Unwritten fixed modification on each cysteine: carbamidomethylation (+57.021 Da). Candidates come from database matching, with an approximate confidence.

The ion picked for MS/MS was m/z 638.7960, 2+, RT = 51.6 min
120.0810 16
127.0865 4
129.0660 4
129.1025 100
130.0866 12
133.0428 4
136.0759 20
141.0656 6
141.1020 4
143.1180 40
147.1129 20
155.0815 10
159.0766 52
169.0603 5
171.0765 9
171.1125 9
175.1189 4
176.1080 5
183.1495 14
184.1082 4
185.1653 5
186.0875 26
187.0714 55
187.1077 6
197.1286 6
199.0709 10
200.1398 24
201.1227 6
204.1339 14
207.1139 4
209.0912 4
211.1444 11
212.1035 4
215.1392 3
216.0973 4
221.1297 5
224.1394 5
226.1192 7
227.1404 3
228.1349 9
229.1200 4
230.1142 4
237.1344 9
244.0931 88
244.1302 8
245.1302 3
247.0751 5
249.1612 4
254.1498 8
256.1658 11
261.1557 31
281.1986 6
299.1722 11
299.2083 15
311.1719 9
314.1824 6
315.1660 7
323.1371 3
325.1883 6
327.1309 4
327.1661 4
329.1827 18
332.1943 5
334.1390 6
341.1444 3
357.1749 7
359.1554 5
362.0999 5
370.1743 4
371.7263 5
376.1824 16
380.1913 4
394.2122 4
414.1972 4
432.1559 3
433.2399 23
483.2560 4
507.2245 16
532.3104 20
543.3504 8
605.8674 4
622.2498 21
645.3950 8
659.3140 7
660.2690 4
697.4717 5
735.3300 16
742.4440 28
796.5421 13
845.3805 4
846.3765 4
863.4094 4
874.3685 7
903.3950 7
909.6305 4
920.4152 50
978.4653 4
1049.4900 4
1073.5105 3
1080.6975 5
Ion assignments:
y1	147.1129
y2	261.1557
y3	376.1824
y4	507.2245
y5	622.2498
y6	735.3300
y8	920.4152
b2	187.0714
b3	244.0931
b4	357.1749
b5	414.1972
y1-18	129.1025
y1-17	130.0866
y2-17	244.1302
y3-17	359.1554
y7-18	845.3805
y8-17	903.3950
b2-18	169.0603
a2	159.0766
a3	216.0973
a4	329.1827
internal GIG	228.1349
internal IGQ	299.1722
internal DMD	362.0999
Sequences that fit:
1) DAGIGQIDMDNK 99%
Modifications: none
Error: +0.7 ppm
Matched intensity: 49%
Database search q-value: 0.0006
Precursor neutral mass: 1275.577 Da
Order not fixed by the main ion series: D1-A2

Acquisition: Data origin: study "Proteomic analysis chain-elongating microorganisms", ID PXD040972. Digestion was done with trypsin. Instrument: Q Exactive (fragmentation by HCD).